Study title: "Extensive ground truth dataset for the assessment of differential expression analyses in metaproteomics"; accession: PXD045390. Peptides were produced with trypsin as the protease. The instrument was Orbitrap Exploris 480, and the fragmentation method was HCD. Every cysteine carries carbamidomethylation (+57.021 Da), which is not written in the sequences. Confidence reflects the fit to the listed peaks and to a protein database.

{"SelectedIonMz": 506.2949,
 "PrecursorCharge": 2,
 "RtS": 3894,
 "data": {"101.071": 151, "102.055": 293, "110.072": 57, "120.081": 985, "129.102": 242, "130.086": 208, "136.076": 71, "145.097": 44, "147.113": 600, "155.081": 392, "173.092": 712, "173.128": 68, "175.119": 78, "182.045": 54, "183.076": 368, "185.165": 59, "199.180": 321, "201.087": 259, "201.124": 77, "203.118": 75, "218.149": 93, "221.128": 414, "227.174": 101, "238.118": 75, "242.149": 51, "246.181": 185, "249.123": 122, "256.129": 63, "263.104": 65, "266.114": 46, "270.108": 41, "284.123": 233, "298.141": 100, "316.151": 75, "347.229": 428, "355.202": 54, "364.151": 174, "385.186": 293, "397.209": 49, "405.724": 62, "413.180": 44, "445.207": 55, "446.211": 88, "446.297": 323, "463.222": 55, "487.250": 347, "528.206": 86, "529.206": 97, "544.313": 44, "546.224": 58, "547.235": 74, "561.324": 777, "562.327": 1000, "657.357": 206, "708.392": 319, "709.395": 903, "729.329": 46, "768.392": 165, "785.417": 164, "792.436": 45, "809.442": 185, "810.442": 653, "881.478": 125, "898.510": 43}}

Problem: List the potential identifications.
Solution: LLQGLPGDAK [very strong]

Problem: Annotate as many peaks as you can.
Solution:
m/z 101.071: imm. Q
m/z 129.102: y_1-H2O+
m/z 130.086: y_1-NH3+
m/z 147.113: y_1+
m/z 199.180: a_2+
m/z 201.124: y_2-NH3+
m/z 218.149: y_2+
m/z 227.174: b_2+
m/z 316.151: y_3-NH3+
m/z 487.250: y_5+
m/z 657.357: y_7+
m/z 768.392: y_8-NH3+
m/z 785.417: y_8+
m/z 881.478: y_9-NH3+
m/z 898.510: y_9+
Likely also present: EATFDVTVK, 2+, precursor 505.26. Ions: b_2+ 201.087, y_2+ 246.181, y_3+ 347.229, y_4+ 446.297, y_5+ 561.324, y_6+ 708.392, y_7+ 809.442